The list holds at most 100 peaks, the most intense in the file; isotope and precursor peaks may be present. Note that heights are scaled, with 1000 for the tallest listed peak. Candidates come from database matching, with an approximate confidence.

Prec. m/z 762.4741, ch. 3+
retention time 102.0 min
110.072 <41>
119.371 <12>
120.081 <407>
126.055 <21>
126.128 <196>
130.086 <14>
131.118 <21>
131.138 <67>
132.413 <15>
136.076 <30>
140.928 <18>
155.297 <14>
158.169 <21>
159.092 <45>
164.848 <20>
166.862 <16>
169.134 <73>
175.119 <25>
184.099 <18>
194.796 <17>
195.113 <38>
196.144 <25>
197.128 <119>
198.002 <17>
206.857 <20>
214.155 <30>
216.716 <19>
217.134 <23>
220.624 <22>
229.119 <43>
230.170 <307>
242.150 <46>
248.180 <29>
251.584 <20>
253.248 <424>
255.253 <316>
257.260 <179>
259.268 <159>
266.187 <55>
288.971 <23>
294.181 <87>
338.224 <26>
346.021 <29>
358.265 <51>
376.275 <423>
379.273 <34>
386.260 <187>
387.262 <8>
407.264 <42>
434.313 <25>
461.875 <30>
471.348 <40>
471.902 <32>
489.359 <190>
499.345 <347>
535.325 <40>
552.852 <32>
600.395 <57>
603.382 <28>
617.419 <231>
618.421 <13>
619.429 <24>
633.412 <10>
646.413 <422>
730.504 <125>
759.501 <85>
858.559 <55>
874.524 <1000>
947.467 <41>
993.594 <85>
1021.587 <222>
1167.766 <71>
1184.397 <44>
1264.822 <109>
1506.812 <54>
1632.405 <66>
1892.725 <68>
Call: [+229.1629]-GVLFIDFPPVLQLQLK[+229.1629]
Conf.: 0.99
Modified residues: a TMT 6/10/11-plex tag on the N-terminus and a TMT 6/10/11-plex tag on K16 | Chemical formula: C106[13C]8H183N21[15N]2O25 | Monoisotopic mass: 2284.3965 Da | Precursor error: +1.8 ppm | Backbone bonds with an ion: 12 of 15 | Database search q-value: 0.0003 | Measured neutral mass: 2284.400 Da
Peak assignments: y1 = 376.275; y2 = 489.359; y3 = 617.419; y4 = 730.504; y5 = 858.559; y8 = 1167.766; y9 = 1264.822; b2 = 386.260; b3 = 499.345; b4 = 646.413; b5 = 759.501; b6 = 874.524; b7 = 1021.587; y3-NH3 = 600.395; a2 = 358.265; a3 = 471.348; a4 = 618.421; a7 = 993.594; int. PV-CO = 169.134; int. PP = 195.113; int. PV = 197.128; int. LQ-CO = 214.155; int. ID = 229.119; int. LQ = 242.150; int. PPV = 294.181; int. PPVL = 407.264; int. PPVLQ = 535.325; imm(F) = 120.081; cleaved tag = 230.170; reporter ion = 126.128; reporter ion = 131.138; b2 iso1 = 387.262

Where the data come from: Sample: Lathyrus oleraceus subsp. oleraceus. The peptides result from digestion with trypsin. Run on Q Exactive.